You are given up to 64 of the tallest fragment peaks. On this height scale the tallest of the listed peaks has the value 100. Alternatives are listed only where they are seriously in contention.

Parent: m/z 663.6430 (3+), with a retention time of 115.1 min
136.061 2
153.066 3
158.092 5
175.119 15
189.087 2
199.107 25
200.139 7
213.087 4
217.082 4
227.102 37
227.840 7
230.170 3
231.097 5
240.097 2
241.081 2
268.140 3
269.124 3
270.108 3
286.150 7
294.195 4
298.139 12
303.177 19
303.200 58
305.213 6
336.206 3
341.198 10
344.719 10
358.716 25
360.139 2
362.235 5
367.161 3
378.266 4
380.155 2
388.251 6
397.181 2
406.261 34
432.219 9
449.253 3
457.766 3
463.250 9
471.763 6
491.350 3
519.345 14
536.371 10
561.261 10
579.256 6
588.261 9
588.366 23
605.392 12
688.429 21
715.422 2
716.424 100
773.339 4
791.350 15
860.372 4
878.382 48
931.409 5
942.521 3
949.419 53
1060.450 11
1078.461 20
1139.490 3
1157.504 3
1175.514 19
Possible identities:
* (tmtpro)-TLS(ph)QPEASETEEQR [very high, 99%]
Calculated mass: 1987.9060 Da
Precursor mass error: +0.6 ppm
Intensity explained: 70%
Protein match: Centrosomal protein of 72 kDa (CEP72, Q9P209)
Ions assigned:
136.061 2 ?
153.066 3 ?
158.092 5 y1-NH3+
175.119 15 y1+
189.087 2 internal-SE-CO
199.107 25 internal-PE-CO
200.139 7 ?
213.087 4 internal-ET-H2O
217.082 4 internal-SE
227.102 37 internal-PE
227.840 7 ?
230.170 3 ?
231.097 5 internal-ET
240.097 2 ?
241.081 2 ?
268.140 3 ?
269.124 3 ?
270.108 3 ?
286.150 7 y2-NH3+
294.195 4 ?
298.139 12 internal-PEA
303.177 19 y2+
303.200 58 ?
305.213 6 intact tag
336.206 3 ?
341.198 10 ?
344.719 10 ?
358.716 25 ?
360.139 2 internal-ETE
362.235 5 ?
367.161 3 ?
378.266 4 a1+
380.155 2 ?
388.251 6 ?
397.181 2 ?
406.261 34 b1+
432.219 9 y3+
449.253 3 ?
457.766 3 ?
463.250 9 ?
471.763 6 ?
491.350 3 a2+
519.345 14 b2+
536.371 10 ?
561.261 10 y4+
579.256 6 y10-H2O++
588.261 9 y10++
588.366 23 b3-H3PO4+
605.392 12 ?
688.429 21 ?
715.422 2 ?
716.424 100 b4-H3PO4+
773.339 4 y6-H2O+
791.350 15 y6+
860.372 4 y7-H2O+
878.382 48 y7+
931.409 5 y8-H2O+
942.521 3 b6-H3PO4+
949.419 53 y8+
1060.450 11 y9-H2O+
1078.461 20 y9+
1139.490 3 ?
1157.504 3 y10-H2O+
1175.514 19 y10+

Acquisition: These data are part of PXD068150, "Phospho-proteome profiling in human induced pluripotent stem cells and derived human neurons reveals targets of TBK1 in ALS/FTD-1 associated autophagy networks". The sample was sourced from Homo sapiens. The study identifies TBK1 phosphorylation targets linked to ALS/FTD by comparing isogenic induced pluripotent stem cell lines with different TBK1 genotypes, both as proliferating stem cells and as induced excitatory neurons. Samples were multiplexed with TMTpro 18-plex labels and analysed by phosphoproteomics normalised to protein abundance. Digestion protease: trypsin. Fragmentation | HCD.